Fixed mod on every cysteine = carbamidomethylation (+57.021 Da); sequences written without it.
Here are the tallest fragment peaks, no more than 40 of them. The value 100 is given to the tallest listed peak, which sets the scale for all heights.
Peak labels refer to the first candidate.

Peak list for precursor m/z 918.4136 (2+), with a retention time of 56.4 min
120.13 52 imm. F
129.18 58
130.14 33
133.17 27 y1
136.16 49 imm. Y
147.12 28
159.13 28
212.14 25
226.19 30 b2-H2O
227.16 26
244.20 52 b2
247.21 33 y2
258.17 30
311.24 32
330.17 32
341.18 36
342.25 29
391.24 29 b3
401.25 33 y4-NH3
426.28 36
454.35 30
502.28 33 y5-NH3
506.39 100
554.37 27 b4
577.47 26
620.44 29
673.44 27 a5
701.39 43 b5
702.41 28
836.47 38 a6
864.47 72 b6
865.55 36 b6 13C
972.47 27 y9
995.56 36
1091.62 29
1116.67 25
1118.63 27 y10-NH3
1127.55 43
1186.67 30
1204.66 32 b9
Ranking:
1. KDFYFYPENITNGNN	0.99
Mods: none; Matched intensity: 46%; Backbone bonds with an ion: 8 of 14; Measured neutral mass: 1834.813 Da

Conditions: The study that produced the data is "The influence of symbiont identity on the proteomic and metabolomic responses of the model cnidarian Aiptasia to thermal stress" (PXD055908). The analysed material came from Exaiptasia diaphana. Proteolysis: trypsin. Mass spectrometer Orbitrap Fusion Lumos, fragmentation HCD. Expect fragment mass errors of up to 0.5 m/z.